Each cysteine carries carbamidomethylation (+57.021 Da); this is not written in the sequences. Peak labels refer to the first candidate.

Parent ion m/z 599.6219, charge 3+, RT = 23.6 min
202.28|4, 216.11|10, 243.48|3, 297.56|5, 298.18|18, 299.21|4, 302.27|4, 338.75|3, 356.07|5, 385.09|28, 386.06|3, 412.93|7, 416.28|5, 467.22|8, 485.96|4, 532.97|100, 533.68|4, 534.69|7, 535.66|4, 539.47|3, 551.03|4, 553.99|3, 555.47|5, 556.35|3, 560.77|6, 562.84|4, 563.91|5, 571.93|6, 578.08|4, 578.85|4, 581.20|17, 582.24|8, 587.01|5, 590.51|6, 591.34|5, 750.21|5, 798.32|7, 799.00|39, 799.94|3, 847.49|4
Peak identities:
  298.18 b3
  385.09 b4
  386.06 b4 iso1
  532.97 y13^3+
  799.00 y13^2+
Leading candidate: LSPSIDENDFQTKM[Oxidation]R
Chance of being right: 90%
Lower-ranked matches: none close
Mods: oxidation on M14
Molecular formula: C75H121N21O28S
Calculated mass: 1795.8411 Da
Intensity explained: 50%
Backbone bonds with an ion: 3 of 14
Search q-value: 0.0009
Observed mass: 1795.844 Da
Order taken from the database: L1-S2, I5-R15

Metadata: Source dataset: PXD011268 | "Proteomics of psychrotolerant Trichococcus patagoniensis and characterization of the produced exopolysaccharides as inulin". The sample was taken from Trichococcus patagoniensis. Sample conditions: strain: DSM 18806T; material: cells; treatment: growth at 30 °C; extract: French press lysate, in-gel tryptic digest; fraction: gel slice d. Protease used: trypsin. The instrument was LTQ Orbitrap, and the fragmentation method was CID. The fragment scans are low resolution (about ±0.5 m/z).